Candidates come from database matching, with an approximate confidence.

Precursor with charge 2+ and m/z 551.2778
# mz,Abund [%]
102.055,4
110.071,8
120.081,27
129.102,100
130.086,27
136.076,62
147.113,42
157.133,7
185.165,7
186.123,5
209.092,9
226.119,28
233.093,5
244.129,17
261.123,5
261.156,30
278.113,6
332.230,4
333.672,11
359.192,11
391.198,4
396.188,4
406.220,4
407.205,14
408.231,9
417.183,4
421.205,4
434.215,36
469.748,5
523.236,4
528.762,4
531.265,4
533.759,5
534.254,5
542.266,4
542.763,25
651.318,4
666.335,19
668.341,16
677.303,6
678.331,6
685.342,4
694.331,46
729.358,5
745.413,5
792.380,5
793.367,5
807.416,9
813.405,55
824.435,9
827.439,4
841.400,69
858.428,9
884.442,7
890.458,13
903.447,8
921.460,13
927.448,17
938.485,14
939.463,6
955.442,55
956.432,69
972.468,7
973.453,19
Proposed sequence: YNRPYFNK, 99%
PTMs: none; Elemental formula: C52H72N14O13; Share of listed intensity explained: 69%; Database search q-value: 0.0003; Source protein: Dipeptidyl-peptidase IV (Celly_3275, F0RF75); Protein's organism: Cellulophaga lytica; Specificity: one end was not made by the enzyme
Ions assigned: y1 (147.113), y2 (261.156), y5 (668.341), y6 (824.435), y7 (938.485), y7(2+) (469.748), b2 (278.113), b3 (434.215), b4 (531.265), b5 (694.331), b6 (841.400), b6(2+) (421.205), b7 (955.442), y1-H2O (129.102), y1-NH3 (130.086), y2-NH3 (244.129), y3-NH3 (391.198), y5-NH3 (651.318), y6-NH3 (807.416), y7-NH3 (921.460), b5-NH3 (677.303), a3 (406.220), a5 (666.335), a6 (813.405), a7 (927.448), prec-NH3(2+) (542.763), internal PY (261.123), immonium F (120.081), immonium Y (136.076)

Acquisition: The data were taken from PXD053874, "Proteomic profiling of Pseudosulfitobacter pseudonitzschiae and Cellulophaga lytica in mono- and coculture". The study's record names Cellulophaga lytica and Pseudosulfitobacter pseudonitzschiae. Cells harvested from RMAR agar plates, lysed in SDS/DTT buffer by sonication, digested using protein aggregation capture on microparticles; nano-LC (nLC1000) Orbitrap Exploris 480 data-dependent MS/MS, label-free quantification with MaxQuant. enzyme=trypsin. The mass spectrometer used was Orbitrap Exploris 480, with HCD as the fragmentation method.